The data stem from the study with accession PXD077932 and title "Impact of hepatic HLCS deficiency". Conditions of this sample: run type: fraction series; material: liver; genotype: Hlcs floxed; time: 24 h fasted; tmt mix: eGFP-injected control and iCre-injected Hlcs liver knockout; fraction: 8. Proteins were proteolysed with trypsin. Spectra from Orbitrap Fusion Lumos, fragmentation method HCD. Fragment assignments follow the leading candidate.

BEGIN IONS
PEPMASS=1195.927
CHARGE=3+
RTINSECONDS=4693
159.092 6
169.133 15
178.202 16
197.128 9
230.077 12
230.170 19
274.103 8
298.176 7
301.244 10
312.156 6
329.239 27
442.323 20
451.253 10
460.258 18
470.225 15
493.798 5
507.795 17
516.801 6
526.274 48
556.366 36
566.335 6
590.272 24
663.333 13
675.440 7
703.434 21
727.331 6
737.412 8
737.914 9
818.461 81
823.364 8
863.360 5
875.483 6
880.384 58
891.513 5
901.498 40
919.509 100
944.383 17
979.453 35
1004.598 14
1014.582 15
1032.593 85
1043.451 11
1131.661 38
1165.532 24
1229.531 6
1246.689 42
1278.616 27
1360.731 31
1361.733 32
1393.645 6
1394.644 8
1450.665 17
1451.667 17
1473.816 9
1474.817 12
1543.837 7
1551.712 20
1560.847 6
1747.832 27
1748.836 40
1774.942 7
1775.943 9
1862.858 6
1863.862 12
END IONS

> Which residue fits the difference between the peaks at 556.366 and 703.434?
Taking the difference yields 147.068, in agreement with phenylalanine (F), residue mass 147.068.

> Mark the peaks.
{"y5": 590.272, "y6 +H": 727.331, "y8 +GC(cam)": 944.383, "y9 +V": 1043.451, "y10 +W": 1229.531, "b1 +(tmt)-V": 329.239, "b2 +L": 442.323, "b3 +N": 556.366, "b4 +F": 703.434, "b5 +D": 818.461, "b6 +T": 919.509, "b7 +L": 1032.593, "b8 +V": 1131.661, "b9 +D": 1246.689, "b10 +N": 1360.731, "b11 +I": 1473.816, "b12 +S": 1560.847, "b14 +VD": 1774.942, "y5-CH4SO": 526.274, "y6-CH4SO": 663.333, "y7-CH4SO": 823.364, "y8-CH4SO": 880.384, "y9-CH4SO": 979.453, "y10-CH4SO": 1165.532, "y11-CH4SO": 1278.616, "y12-CH4SO": 1393.645, "y13-CH4SO": 1450.665, "y14-CH4SO": 1551.712, "y16-CH4SO": 1747.832, "y17-CH4SO": 1862.858, "b6-H2O": 901.498, "b7-H2O": 1014.582, "a1": 301.244, "a4": 675.440, "a6": 891.513, "a7": 1004.598, "int PV-CO": 169.133, "int PV": 197.128, "int DN": 230.077, "int TGD": 274.103, "int PVT": 298.176, "int VDP": 312.156, "int PVTGD": 470.225, "imm W": 159.092, "tag ion": 230.170, "b10 M+1": 1361.733, "y12-CH4SO M+1": 1394.644, "y13-CH4SO M+1": 1451.667, "b11 M+1": 1474.817, "y16-CH4SO M+1": 1748.836, "b14 M+1": 1775.943, "y17-CH4SO M+1": 1863.862}

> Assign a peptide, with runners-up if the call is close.
(tmt)-VLNFDTLVDNISVDPVTGDLWVGC(cam)HPNGM(ox)R
Est. probability: 99%

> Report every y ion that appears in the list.
y5, y6, y8, y9 and y10.

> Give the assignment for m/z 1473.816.
Assignment for m/z 1473.816: b11, i.e. the first 11 residues (VLNFDTLVDNI), charge 1+.

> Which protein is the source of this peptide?
Serum paraoxonase/arylesterase 1 (Pon1, P52430), residues 261 to 290.